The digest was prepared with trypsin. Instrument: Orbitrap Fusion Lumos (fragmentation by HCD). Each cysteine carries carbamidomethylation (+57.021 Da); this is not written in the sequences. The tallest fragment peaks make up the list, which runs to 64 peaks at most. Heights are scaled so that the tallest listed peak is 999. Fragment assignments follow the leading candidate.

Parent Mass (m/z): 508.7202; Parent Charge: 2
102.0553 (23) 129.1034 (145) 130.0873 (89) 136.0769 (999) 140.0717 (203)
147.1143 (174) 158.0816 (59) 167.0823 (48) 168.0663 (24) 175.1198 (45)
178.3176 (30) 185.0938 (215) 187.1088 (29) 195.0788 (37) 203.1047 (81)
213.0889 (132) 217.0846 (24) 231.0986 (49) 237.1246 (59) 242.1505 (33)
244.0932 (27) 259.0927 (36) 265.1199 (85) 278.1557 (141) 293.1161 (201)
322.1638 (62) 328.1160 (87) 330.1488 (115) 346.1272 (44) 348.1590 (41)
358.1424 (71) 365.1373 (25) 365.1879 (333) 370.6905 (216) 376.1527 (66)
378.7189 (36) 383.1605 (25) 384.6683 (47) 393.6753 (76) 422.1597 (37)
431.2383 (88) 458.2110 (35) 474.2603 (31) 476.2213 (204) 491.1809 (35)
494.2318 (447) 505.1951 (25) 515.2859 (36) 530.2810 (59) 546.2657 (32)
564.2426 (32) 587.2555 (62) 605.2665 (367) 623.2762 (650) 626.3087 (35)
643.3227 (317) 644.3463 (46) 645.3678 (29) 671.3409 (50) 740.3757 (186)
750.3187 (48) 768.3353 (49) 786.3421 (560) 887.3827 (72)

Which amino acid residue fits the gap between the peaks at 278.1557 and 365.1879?
Measured gap 87.0322 versus residue mass 87.0320: a match to serine (S).

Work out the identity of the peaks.
a1 102.06 | y1-H2O 129.10 | y1-NH3 130.09 | Y immonium 136.08 | y1 147.11 | a2 203.10 | b2-H2O 213.09 | internal ES 217.08 | b2 231.10 | internal TY-CO 237.12 | internal EE 259.09 | internal TY 265.12 | y2 278.16 | internal YE 293.12 | internal EES-H2O 328.12 | internal EES 346.13 | y3-NH3 348.16 | y3 365.19 | b3-H2O 376.15 | y6-H2O^2+ 384.67 | y6^2+ 393.68 | internal YEE 422.16 | y4-H2O 476.22 | y4 494.23 | b4-H2O 505.20 | y5-H2O 605.27 | y5 623.28 | y6-H2O 768.34 | y6 786.34 | y7 887.38

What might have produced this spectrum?
  ETYEESMK [99%]

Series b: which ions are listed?
b2.